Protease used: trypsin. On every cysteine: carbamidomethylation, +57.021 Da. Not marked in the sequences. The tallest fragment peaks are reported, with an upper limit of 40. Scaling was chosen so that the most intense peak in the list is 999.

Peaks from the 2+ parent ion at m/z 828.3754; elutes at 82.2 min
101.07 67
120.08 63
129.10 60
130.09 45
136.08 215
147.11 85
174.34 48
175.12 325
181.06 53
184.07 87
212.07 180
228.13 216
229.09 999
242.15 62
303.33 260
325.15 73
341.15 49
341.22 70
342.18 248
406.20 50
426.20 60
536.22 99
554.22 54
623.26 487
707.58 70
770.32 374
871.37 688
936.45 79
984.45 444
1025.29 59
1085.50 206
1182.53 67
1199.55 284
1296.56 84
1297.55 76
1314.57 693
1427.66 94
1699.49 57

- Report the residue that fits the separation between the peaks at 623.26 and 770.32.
  The peaks are 147.06 apart, matching phenylalanine (F) with residue mass 147.07.

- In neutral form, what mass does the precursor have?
  It is 1654.736 Da, since (m/z − 1.00728) × 2 gives that value.

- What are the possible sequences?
  NNIDNTLTFSSNCR (99%)

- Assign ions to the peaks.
  * 120.08 = imm(F)
* 175.12 = y1
* 212.07 = b2-NH3
* 228.13 = int. NI
* 229.09 = b2
* 325.15 = b3-NH3
* 342.18 = b3
* 536.22 = y4
* 554.22 = b5-NH3
* 623.26 = y5
* 770.32 = y6
* 871.37 = y7
* 984.45 = y8
* 1085.50 = y9
* 1182.53 = y10-NH3
* 1199.55 = y10
* 1296.56 = y11-H2O
* 1297.55 = y11-NH3
* 1314.57 = y11
* 1427.66 = y12